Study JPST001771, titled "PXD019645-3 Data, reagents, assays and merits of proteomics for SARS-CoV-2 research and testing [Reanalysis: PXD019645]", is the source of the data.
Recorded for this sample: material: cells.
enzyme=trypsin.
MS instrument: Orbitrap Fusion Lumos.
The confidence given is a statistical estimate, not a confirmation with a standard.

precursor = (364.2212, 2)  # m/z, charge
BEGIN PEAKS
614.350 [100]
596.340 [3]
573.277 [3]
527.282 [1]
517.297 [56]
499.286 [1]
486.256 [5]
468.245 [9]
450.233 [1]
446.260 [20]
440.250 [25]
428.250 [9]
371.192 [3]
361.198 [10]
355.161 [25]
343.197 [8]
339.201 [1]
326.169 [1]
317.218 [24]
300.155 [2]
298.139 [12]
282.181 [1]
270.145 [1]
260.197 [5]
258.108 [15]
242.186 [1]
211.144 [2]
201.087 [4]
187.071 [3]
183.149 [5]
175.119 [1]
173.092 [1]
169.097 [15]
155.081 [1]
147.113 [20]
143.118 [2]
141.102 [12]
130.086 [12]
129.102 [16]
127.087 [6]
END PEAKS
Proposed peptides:
1. IPAEGIK	85%
2. LPAEGLK	10%
These differ only by I and L, which have the same mass.
Modifications: none | Formula: C33H58N8O10 | Calculated monoisotopic mass: 726.4276 Da | Precursor error: +0.4 ppm | Explained intensity: 91% | Cleavages seen: 6 of 6 | Residues whose order the peaks leave open: none
Fragment matches, taking the likeliest candidate:
m/z 129.10: y(1)-H2O
m/z 130.09: y(1)-NH3
m/z 141.10: internal PA-CO
m/z 147.11: y(1)
m/z 169.10: internal PA
m/z 173.09: internal AE-CO
m/z 183.15: a(2)
m/z 187.07: internal EG
m/z 201.09: internal AE
m/z 211.14: b(2)
m/z 242.19: y(2)-H2O
m/z 258.11: internal AEG
m/z 260.20: y(2)
m/z 282.18: b(3)
m/z 298.14: internal PAE
m/z 300.16: internal EGI
m/z 317.22: y(3)
m/z 355.16: internal PAEG
m/z 371.19: internal AEGI
m/z 428.25: y(4)-H2O
m/z 440.25: a(5)
m/z 446.26: y(4)
m/z 450.23: b(5)-H2O
m/z 468.25: b(5)
m/z 499.29: y(5)-H2O
m/z 517.30: y(5)
m/z 596.34: y(6)-H2O
m/z 614.35: y(6)